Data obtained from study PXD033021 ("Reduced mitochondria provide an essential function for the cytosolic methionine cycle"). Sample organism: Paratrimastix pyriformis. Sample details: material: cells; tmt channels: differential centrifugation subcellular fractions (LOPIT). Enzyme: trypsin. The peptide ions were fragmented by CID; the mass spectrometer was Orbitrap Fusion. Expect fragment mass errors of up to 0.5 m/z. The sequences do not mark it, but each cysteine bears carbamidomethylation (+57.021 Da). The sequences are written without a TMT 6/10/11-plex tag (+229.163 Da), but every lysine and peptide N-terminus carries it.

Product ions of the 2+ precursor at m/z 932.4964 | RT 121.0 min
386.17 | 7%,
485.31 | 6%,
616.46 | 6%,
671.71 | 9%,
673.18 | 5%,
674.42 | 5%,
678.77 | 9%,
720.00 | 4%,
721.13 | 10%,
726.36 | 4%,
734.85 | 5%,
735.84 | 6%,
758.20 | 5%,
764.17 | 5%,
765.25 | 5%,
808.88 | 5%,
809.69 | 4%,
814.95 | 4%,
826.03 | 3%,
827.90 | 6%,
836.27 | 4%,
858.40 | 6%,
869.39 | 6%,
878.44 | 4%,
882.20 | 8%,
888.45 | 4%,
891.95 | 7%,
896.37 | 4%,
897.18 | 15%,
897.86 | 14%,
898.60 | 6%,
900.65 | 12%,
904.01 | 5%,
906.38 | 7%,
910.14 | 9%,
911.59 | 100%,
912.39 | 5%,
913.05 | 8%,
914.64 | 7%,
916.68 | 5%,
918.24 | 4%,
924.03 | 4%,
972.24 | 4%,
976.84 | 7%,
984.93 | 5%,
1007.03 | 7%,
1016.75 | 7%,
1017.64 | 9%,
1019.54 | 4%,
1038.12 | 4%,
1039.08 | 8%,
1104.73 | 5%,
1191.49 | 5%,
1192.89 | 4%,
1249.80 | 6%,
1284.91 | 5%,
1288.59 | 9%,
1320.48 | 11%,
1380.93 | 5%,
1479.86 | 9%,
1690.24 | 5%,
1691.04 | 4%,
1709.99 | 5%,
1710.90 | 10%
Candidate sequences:
#1 GVVMGPVFVVSGSEDR, probability 70%
Neutral mass: 1862.978 Da
Ions assigned:
386.17 | 7% <b2>,
485.31 | 6% <b3>,
616.46 | 6% <b4>,
671.71 | 9% <unassigned>,
673.18 | 5% <unassigned>,
674.42 | 5% <unassigned>,
678.77 | 9% <unassigned>,
720.00 | 4% <unassigned>,
721.13 | 10% <unassigned>,
726.36 | 4% <unassigned>,
734.85 | 5% <unassigned>,
735.84 | 6% <unassigned>,
758.20 | 5% <unassigned>,
764.17 | 5% <unassigned>,
765.25 | 5% <unassigned>,
808.88 | 5% <unassigned>,
809.69 | 4% <unassigned>,
814.95 | 4% <unassigned>,
826.03 | 3% <unassigned>,
827.90 | 6% <unassigned>,
836.27 | 4% <unassigned>,
858.40 | 6% <unassigned>,
869.39 | 6% <b7>,
878.44 | 4% <unassigned>,
882.20 | 8% <unassigned>,
888.45 | 4% <unassigned>,
891.95 | 7% <unassigned>,
896.37 | 4% <unassigned>,
897.18 | 15% <unassigned>,
897.86 | 14% <unassigned>,
898.60 | 6% <unassigned>,
900.65 | 12% <unassigned>,
904.01 | 5% <unassigned>,
906.38 | 7% <unassigned>,
910.14 | 9% <unassigned>,
911.59 | 100% <unassigned>,
912.39 | 5% <unassigned>,
913.05 | 8% <unassigned>,
914.64 | 7% <unassigned>,
916.68 | 5% <unassigned>,
918.24 | 4% <unassigned>,
924.03 | 4% <unassigned>,
972.24 | 4% <unassigned>,
976.84 | 7% <unassigned>,
984.93 | 5% <unassigned>,
1007.03 | 7% <unassigned>,
1016.75 | 7% <b8>,
1017.64 | 9% <unassigned>,
1019.54 | 4% <unassigned>,
1038.12 | 4% <unassigned>,
1039.08 | 8% <unassigned>,
1104.73 | 5% <unassigned>,
1191.49 | 5% <y11>,
1192.89 | 4% <unassigned>,
1249.80 | 6% <unassigned>,
1284.91 | 5% <unassigned>,
1288.59 | 9% <unassigned>,
1320.48 | 11% <unassigned>,
1380.93 | 5% <unassigned>,
1479.86 | 9% <unassigned>,
1690.24 | 5% <unassigned>,
1691.04 | 4% <unassigned>,
1709.99 | 5% <unassigned>,
1710.90 | 10% <unassigned>